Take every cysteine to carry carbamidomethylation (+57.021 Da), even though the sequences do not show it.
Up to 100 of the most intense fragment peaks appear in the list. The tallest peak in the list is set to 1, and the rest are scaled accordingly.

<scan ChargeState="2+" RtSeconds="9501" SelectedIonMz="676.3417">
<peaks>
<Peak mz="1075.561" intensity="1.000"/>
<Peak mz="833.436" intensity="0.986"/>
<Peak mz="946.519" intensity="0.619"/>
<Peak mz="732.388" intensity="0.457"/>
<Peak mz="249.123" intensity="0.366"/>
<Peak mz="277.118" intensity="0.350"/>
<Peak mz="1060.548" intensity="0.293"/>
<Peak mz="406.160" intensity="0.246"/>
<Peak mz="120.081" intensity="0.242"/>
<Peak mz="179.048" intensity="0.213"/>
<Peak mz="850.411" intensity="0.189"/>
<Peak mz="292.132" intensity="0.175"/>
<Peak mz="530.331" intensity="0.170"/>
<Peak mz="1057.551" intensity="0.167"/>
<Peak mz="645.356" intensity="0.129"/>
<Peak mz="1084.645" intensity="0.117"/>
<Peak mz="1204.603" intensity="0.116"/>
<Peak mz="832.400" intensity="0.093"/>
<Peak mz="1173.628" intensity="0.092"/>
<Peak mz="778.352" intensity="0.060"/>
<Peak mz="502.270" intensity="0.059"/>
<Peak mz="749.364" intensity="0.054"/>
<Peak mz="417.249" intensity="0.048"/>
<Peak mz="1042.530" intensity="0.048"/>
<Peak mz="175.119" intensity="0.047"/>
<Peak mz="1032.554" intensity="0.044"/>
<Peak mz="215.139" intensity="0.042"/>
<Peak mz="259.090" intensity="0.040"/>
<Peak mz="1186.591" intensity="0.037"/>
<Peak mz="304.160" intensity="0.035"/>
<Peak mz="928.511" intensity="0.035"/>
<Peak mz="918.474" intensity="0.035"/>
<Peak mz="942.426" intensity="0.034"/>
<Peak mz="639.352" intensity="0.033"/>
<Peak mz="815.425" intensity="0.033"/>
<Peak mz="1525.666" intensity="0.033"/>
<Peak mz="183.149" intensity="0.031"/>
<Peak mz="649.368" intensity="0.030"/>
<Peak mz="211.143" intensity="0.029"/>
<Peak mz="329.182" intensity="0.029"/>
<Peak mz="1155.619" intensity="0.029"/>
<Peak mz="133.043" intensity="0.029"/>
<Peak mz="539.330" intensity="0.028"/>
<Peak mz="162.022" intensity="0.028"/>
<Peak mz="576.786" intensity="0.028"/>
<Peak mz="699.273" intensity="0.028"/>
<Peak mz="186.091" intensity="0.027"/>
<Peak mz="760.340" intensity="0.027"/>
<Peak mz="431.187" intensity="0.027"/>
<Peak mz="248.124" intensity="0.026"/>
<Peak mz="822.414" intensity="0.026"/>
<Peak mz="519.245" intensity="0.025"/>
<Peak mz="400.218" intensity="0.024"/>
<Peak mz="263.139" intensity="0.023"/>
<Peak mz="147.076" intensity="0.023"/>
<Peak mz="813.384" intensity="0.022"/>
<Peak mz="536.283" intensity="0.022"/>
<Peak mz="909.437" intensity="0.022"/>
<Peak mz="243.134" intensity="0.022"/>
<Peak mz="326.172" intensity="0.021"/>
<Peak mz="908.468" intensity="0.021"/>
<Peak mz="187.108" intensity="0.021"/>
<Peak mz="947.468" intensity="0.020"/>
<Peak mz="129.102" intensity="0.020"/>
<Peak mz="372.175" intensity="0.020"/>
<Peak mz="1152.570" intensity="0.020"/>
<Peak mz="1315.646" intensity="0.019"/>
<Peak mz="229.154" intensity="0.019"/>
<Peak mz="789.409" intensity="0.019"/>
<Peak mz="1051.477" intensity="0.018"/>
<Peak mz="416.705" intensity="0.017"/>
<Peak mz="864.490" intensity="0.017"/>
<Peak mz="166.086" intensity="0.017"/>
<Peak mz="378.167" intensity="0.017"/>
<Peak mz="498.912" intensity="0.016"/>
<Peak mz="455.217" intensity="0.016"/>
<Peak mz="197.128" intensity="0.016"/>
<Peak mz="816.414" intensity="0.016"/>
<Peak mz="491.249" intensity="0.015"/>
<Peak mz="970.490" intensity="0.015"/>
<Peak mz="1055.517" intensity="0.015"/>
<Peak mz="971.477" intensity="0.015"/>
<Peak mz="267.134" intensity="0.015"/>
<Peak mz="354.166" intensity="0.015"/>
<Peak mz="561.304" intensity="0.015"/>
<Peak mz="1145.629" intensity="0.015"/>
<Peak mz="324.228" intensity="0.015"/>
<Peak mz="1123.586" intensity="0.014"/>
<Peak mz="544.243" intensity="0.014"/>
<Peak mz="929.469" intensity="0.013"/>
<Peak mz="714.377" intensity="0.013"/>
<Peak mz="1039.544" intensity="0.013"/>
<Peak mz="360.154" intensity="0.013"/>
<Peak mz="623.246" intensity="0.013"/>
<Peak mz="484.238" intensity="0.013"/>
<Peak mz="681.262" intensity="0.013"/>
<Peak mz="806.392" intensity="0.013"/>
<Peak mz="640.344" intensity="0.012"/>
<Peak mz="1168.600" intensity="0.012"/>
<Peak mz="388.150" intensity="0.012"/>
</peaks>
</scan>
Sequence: FEELTSDLLER (prob. 99%)
Modified residues: none
Formula: C59H94N14O22
Calculated monoisotopic mass: 1350.6667 Da
Share of listed intensity explained: 67%
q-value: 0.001
From protein: Chaperone protein DnaK (dnaK, A0A0V8RYB4)
Position in protein: 282-292
Measured neutral mass: 1350.669 Da
Stretches of unproven order: none
Peaks accounted for: 120.08 (immonium F); 175.12 (y(1)); 197.13 (int. LT-H2O); 215.14 (int. LT); 243.13 (int. EL); 249.12 (a(2)); 259.09 (int. EE); 277.12 (b(2)); 304.16 (y(2)); 354.17 (int. EEL-H2O); 372.18 (int. EEL); 378.17 (a(3)); 388.15 (b(3)-H2O); 400.22 (y(3)-NH3); 406.16 (b(3)); 417.25 (y(3)); 491.25 (a(4)); 519.25 (b(4)); 530.33 (y(4)); 645.36 (y(5)); 714.38 (y(6)-H2O); 732.39 (y(6)); 815.43 (y(7)-H2O); 816.41 (y(7)-NH3); 833.44 (y(7)); 928.51 (y(8)-H2O); 946.52 (y(8)); 1057.55 (y(9)-H2O); 1075.56 (y(9)); 1186.59 (y(10)-H2O); 1204.60 (y(10))

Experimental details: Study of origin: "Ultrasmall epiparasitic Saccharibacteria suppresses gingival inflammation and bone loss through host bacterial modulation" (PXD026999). The analysed material came from Schaalia odontolytica. Recorded for this sample: material: cell wall; medium: brain heart infusion (BHI) broth; time: 24 h growth; extract: mutanolysin-released cell wall proteins. Peptides were produced with trypsin as the protease. Note that the instrument was Orbitrap Fusion.